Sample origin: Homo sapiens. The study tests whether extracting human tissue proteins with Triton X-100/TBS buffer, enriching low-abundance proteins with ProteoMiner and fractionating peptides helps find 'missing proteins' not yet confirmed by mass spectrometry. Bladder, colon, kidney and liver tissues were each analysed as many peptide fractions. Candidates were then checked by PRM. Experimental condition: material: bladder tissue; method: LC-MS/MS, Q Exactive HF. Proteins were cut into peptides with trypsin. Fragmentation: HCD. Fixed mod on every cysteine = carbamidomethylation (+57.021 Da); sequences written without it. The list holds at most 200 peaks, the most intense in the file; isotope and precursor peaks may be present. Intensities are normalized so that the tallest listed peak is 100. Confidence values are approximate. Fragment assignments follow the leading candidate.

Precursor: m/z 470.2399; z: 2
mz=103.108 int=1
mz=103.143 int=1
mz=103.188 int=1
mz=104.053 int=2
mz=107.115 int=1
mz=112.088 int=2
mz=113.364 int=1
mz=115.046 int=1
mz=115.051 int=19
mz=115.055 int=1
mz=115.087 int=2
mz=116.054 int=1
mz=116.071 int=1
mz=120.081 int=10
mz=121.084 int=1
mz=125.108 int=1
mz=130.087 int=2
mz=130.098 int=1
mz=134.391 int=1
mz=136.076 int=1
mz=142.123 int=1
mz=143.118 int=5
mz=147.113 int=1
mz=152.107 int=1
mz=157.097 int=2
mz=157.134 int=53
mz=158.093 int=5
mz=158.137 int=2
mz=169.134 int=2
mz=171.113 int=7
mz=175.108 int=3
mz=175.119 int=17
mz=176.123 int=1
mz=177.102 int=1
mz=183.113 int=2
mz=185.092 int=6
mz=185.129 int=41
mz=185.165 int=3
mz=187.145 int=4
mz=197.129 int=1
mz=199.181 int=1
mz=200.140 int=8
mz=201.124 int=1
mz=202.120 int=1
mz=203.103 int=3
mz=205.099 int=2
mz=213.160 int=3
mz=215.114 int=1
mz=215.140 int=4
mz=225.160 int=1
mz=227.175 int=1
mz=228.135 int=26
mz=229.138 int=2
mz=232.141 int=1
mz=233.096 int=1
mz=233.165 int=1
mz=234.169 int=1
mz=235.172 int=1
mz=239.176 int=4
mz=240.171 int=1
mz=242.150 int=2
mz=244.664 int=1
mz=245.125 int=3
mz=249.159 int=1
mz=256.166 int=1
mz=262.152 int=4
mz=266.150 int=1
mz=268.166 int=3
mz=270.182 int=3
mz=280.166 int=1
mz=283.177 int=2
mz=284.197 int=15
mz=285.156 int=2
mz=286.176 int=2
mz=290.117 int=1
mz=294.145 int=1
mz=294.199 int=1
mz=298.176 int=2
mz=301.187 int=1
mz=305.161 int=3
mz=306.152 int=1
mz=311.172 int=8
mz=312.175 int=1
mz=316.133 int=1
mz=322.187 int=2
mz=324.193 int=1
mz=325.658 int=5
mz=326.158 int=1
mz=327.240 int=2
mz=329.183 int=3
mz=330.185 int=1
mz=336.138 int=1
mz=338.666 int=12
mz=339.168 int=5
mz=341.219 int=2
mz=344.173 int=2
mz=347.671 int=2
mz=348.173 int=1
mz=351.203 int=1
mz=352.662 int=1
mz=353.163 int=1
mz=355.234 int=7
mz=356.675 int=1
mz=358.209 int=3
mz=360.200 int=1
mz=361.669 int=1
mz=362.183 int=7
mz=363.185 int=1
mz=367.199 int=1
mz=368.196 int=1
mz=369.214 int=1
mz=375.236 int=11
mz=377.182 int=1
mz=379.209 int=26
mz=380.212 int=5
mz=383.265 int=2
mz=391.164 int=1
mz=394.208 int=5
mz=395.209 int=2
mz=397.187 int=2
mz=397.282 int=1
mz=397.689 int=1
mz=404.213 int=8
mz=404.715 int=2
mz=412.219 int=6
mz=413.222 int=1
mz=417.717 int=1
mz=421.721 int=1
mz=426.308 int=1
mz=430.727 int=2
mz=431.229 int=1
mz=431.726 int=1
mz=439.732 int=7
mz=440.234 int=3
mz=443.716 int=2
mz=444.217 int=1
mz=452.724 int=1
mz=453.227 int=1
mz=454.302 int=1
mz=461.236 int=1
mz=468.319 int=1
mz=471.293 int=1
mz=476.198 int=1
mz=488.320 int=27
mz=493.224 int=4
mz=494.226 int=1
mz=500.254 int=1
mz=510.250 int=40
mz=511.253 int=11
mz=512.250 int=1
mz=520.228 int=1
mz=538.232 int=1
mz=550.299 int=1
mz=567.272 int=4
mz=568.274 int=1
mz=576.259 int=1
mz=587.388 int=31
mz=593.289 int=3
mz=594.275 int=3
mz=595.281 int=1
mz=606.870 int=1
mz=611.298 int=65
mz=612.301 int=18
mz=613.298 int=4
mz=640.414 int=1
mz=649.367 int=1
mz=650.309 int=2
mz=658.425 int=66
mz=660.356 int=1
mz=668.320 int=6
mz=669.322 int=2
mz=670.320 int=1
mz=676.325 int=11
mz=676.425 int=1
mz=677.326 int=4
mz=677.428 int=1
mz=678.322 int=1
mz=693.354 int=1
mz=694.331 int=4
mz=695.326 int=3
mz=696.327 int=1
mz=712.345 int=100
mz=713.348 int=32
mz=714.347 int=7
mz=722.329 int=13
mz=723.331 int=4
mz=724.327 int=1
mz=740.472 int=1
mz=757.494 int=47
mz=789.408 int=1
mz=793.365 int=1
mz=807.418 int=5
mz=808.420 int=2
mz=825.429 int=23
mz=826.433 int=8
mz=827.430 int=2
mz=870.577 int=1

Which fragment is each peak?
- 104.053: M immonium
- 112.088: R-NH3 immonium
- 115.051: b(1)
- 116.054: b(1) 13C
- 120.081: F immonium
- 121.084: F immonium 13C
- 158.093: y(1)-NH3
- 175.108: internal TT-CO
- 175.119: y(1)
- 176.123: y(1) 13C
- 177.102: internal GF-CO
- 185.092: internal TT-H2O
- 187.145: internal LT-CO
- 197.129: internal LT-H2O
- 200.140: a(2)
- 203.103: internal TT
- 205.099: internal GF
- 215.140: internal LT
- 228.135: b(2)
- 229.138: b(2) 13C
- 233.096: internal TM
- 290.117: internal TMG
- 301.187: a(3)
- 305.161: y(2)-NH3
- 306.152: y(5) 2+
- 311.172: b(3)-H2O
- 312.175: b(3)-H2O 13C
- 322.187: y(2)
- 329.183: b(3)
- 330.185: b(3) 13C
- 336.138: internal MGF
- 347.671: y(6)-H2O 2+
- 348.173: y(6)-H2O 2+ 13C
- 356.675: y(6) 2+
- 362.183: y(3)-NH3
- 363.185: y(3)-NH3 13C
- 379.209: y(3)
- 380.212: y(3) 13C
- 391.164: internal TTMG
- 404.213: y(7)-H2O 2+
- 404.715: y(7)-H2O 2+ 13C
- 412.219: b(4)-H2O
- 413.222: b(4)-H2O 13C
- 461.236: p-H2O 2+
- 493.224: y(4)-NH3
- 494.226: y(4)-NH3 13C
- 510.250: y(4)
- 511.253: y(4) 13C
- 593.289: y(5)-H2O
- 594.275: y(5)-NH3
- 595.281: y(5)-NH3 13C
- 611.298: y(5)
- 612.301: y(5) 13C
- 694.331: y(6)-H2O
- 695.326: y(6)-NH3
- 696.327: y(6)-NH3 13C
- 712.345: y(6)
- 713.348: y(6) 13C
- 714.347: y(6) 13C2
- 807.418: y(7)-H2O
- 808.420: y(7)-H2O 13C
- 825.429: y(7)
- 826.433: y(7) 13C
- 827.430: y(7) 13C2

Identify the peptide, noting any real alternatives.
* (+43.01)-ALTTMGFR, probability 0.99

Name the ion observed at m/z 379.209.
Ion: y(3). m/z: 379.209. Corresponds to the last 3 residues (GFR), charge 1+.

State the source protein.
Sorcin (SRI, P30626), residues 128 to 135.

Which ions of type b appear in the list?
b1, b2 and b3.